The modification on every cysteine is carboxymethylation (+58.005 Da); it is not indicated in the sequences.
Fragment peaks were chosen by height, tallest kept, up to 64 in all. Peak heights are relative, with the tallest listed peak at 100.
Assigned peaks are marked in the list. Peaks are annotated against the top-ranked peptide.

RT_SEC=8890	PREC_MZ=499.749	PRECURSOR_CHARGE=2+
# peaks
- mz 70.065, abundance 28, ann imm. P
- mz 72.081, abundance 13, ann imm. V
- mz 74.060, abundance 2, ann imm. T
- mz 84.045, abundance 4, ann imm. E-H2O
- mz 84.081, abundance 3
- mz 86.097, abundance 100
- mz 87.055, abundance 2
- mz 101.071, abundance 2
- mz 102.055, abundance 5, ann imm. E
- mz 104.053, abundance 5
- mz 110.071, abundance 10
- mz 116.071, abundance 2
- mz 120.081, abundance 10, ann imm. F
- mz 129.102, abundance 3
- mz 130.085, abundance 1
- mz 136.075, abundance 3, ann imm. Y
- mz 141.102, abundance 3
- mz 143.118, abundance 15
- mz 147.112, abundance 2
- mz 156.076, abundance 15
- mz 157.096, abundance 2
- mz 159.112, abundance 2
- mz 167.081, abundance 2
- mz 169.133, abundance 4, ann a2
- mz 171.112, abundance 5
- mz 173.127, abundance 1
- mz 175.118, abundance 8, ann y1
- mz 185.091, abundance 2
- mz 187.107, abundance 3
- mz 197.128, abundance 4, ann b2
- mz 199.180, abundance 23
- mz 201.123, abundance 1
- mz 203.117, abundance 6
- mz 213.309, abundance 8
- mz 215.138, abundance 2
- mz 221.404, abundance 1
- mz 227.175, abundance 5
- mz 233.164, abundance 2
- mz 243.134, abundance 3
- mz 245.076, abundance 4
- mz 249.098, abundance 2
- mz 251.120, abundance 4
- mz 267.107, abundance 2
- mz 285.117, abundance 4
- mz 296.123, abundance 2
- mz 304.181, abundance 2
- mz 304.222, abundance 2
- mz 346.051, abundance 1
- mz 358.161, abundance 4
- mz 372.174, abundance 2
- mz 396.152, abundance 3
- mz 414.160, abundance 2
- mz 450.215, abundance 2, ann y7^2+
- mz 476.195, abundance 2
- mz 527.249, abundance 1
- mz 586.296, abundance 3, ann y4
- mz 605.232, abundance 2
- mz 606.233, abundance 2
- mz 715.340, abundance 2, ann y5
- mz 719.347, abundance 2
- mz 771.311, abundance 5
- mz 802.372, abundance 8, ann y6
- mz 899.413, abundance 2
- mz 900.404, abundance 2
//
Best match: VPSEFTYR, probability 99%
Molecular formula: C46H67N11O14 | Theoretical neutral mass: 997.4869 Da | Backbone bonds with an ion: 5 of 7 | Source protein: GDNF family receptor alpha-2 (GFRA2, U3EFF3) | Protein positions: 211-218 | Taxon: Callithrix jacchus | Measured neutral mass: 997.483 Da | Residues whose order the peaks leave open: F5-Y7

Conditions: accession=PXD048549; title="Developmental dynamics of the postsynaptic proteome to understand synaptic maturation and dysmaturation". Species in the dataset: Callithrix jacchus and Mus musculus. The enzyme used for digestion was trypsin. For these measurements the instrument was Q Exactive HF-X and fragmentation was done by HCD.